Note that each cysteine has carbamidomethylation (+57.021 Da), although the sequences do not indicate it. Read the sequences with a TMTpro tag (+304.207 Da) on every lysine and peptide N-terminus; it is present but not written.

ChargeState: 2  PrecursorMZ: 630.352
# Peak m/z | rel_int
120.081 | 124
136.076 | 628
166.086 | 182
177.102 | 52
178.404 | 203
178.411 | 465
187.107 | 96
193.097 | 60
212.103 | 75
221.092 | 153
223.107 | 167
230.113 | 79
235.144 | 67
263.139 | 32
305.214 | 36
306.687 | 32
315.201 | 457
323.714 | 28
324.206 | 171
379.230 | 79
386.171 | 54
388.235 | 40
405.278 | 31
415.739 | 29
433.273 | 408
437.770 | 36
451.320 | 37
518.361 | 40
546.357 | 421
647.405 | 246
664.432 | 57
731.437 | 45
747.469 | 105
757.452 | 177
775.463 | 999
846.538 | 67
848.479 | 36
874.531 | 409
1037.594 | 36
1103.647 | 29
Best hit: QITQVYGF (confident)
Elemental formula: C53[13C]7H91N11[15N]2O16 | Monoisotopic mass: 1258.6882 Da | Explained intensity: 71% | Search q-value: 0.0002 | Measured neutral mass: 1258.689 Da | Stretches of unproven order: none
Fragment matches: 120.08 = imm(F); 136.08 = imm(Y); 166.09 = y1; 193.10 = int YG-CO; 212.10 = int TQ-H2O; 221.09 = int YG; 223.11 = y2; 230.11 = int TQ; 235.14 = int VY-CO; 263.14 = int VY; 305.21 = intact tag; 386.17 = y3; 405.28 = a1; 433.27 = b1; 518.36 = a2; 546.36 = b2; 647.41 = b3; 747.47 = a4; 757.45 = b4-H2O; 775.46 = b4; 846.54 = a5; 874.53 = b5; 1037.59 = b6

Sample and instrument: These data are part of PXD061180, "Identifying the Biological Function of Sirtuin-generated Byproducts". The sample was prepared from Homo sapiens. Experimental condition: strain: HCT116; material: cell lysate; extract: soluble fraction after 48-58 °C heat gradient; multiplexed treatments: water control, O-acetyl-ADP-ribose, ADP-ribose, nicotinamide, NAD, AMP (1 mM each). The enzyme used for digestion was trypsin. MS2 spectra: HCD, acquired on Orbitrap Fusion Lumos.